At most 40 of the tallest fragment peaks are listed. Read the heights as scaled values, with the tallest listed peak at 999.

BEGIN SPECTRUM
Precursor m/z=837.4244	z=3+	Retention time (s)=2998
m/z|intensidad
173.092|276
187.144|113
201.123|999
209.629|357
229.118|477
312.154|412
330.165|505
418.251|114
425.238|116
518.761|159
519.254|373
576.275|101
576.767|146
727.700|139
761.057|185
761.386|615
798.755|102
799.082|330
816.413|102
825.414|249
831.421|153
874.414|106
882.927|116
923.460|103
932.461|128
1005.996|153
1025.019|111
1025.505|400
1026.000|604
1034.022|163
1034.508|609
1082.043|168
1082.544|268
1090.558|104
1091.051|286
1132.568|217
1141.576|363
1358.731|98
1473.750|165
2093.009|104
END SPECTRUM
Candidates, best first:
1) DITLGFVDLLRDDFVEQ(+0.98)DRSR, 90%
Modifications: deamidation on Q17; Elemental formula: C109H172N30O38; Calculated mass: 2509.2449 Da; Explained intensity: 87%; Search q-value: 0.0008; Measured neutral mass: 2509.251 Da; Order taken from the database: L9-D12, F14-D18, R19-R21
Assignments:
201.12	a2
209.63	y3^2+
229.12	b2
312.15	b3-18
330.17	b3
418.25	y3
425.24	b4-18
519.25	y8^2+
576.77	y9^2+
727.70	y18^3+
761.39	y19^3+
799.08	y20^3+
816.41	y13-18^2+
825.41	y13^2+
831.42	precursor-18^3+
874.41	y14-17^2+
882.93	y14^2+
923.46	y15-18^2+
932.46	y15^2+
1006.00	y16^2+
1025.51	y17-18^2+
1026.00	y17-17^2+
1034.51	y17^2+
1082.04	y18-18^2+
1082.54	y18-17^2+
1091.05	y18^2+
1132.57	y19-18^2+
1141.58	y19^2+
1358.73	b12
1473.75	b13
2093.01	b18

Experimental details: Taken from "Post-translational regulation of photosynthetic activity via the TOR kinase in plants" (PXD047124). The sample was sourced from Nicotiana benthamiana. Sample conditions: material: leaf; treatment: AZD-8055 (TOR inhibitor); dose: 10 µM. Digestion: trypsin. The spectra come from Q Exactive, and fragmentation was by HCD.